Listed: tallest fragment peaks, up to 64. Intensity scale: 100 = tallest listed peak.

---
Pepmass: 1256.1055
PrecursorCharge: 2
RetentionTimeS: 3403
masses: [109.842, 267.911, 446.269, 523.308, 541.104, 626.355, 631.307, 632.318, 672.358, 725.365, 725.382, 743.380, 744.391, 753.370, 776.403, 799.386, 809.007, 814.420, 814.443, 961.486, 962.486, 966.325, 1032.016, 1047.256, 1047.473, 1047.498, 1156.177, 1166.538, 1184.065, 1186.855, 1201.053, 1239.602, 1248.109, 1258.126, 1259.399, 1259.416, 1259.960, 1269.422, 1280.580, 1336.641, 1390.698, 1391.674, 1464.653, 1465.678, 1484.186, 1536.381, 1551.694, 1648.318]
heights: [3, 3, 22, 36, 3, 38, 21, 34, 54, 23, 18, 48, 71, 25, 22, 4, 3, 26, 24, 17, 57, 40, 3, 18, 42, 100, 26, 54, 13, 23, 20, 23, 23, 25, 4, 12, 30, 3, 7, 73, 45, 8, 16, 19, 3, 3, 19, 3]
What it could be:
1. LASGETLAAFC(+57.02)LTEPSSGSDAASIR (90%)
PTMs: carbamidomethylation on C11
Monoisotopic mass: 2510.1959 Da
Precursor error: +0.2 ppm
Cleavages seen: 8 of 24
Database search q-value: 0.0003
Measured neutral mass: 2510.196 Da
Stretches of unproven order: L1-L7, L12-E14, P15-S17, G18-A21, A22-R25
Peak annotations: 446.269 (y4) | 776.403 (y8) | 1047.498 (y11) | 1390.698 (y14) | 672.358 (b7) | 743.380 (b8) | 814.420 (b9) | 961.486 (b10) | 725.382 (b8-H2O)

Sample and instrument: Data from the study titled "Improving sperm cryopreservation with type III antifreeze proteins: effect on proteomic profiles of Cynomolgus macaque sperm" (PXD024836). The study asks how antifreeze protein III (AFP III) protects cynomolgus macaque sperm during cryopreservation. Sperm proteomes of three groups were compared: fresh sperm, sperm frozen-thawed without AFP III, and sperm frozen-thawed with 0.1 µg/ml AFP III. Experimental condition: organism: Macaca fascicularis; material: sperm. The digestion used trypsin. Instrument: timsTOF Pro.